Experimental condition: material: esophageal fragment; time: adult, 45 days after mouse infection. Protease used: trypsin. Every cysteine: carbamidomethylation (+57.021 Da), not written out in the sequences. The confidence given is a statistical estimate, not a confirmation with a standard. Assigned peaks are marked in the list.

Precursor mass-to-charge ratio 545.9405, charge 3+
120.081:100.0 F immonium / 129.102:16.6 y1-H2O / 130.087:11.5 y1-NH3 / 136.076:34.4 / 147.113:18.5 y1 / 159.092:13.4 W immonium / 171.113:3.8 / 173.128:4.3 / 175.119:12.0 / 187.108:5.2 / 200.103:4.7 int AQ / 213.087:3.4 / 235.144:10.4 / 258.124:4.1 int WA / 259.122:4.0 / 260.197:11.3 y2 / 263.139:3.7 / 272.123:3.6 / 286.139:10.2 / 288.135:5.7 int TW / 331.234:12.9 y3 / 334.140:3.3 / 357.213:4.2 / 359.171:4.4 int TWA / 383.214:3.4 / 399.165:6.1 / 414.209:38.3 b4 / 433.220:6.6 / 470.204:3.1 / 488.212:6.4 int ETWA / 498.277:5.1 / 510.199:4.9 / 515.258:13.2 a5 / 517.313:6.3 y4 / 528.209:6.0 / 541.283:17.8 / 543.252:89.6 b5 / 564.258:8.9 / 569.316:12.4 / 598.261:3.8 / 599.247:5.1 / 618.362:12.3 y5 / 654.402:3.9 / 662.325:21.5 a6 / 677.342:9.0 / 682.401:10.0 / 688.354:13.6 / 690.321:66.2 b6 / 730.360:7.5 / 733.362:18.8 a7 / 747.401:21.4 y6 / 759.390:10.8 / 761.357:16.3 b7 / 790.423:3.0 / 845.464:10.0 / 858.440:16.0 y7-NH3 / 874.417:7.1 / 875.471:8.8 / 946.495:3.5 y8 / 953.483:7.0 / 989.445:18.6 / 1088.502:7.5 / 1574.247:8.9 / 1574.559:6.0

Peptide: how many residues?
14 residues in total.

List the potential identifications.
RAADEFAQETWAIK
P(correct): 99%
Alternative assignments: n/a
Another precursor seems to contribute: RVNQAIYLLCTGAR, 3+, precursor 545.63. Ions: y1 175.12, b4 498.28, y5 564.26, b5 569.32, y6 677.34, b6 682.40, y7 790.42, b7 845.46, y8 953.48